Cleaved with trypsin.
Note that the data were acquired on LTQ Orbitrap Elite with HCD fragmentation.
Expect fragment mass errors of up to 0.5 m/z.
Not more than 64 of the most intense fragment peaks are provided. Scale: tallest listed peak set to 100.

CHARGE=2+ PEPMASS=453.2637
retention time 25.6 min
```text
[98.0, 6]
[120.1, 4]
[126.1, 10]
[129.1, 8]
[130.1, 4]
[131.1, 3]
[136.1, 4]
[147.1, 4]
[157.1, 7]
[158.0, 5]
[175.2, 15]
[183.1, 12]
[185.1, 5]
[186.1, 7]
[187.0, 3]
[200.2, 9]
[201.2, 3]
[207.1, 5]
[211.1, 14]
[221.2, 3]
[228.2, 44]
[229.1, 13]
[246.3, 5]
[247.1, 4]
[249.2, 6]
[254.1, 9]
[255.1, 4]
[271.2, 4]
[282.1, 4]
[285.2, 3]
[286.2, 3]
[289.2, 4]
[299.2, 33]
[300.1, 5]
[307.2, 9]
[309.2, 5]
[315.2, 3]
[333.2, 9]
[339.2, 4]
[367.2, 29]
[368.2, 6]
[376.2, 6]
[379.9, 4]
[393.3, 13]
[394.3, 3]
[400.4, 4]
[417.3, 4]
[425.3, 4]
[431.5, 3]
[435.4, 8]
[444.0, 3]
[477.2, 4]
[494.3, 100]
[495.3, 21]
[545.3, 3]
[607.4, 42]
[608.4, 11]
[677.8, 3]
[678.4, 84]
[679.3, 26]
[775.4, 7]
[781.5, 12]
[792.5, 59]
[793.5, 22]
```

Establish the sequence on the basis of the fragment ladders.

The precursor ion at m/z 453.2637 carries charge 2+, so its neutral mass is 904.513 Da.

y series read C-terminus first; origin at water plus a proton (19.018):
y1 175.2: +156.2 = R
y2 246.3: +71.1 = A
y3 393.3: +147.0 = F
y4 494.3: +101.0 = T
y5 607.4: +113.1 = L/I
y6 678.4: +71.0 = A
y7 792.5: +114.1 = N
The gap from the last y ion to the whole peptide (MH+) is 113.0, which corresponds to L/I

b-ion series, N-terminus onward, starting at 1.007 (a proton):
b2 228.2: +227.2 = a mass that would fit A + R, or K/Q + V, or L/I + N
b3 299.2: +71.0 = A

The peptide that matches is INAITFAR, with a calculated mass of 904.513 Da. The ladders do not distinguish L from I.

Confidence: almost certain, 99%
Interpreted peaks:
- y1, 175.2
- y2, 246.3
- y3, 393.3
- y4, 494.3
- y5, 607.4
- y6, 678.4
- y7, 792.5
- b2, 228.2
- b3, 299.2
- y1-H2O, 157.1
- y3-NH3, 376.2
- y4-NH3, 477.2
- y7-NH3, 775.4
- b2-NH3, 211.1
- b3-NH3, 282.1
- a2, 200.2
- a3, 271.2
- imm. F, 120.1
- y5 iso1, 608.4
- y6 iso1, 679.3
- y7 iso1, 793.5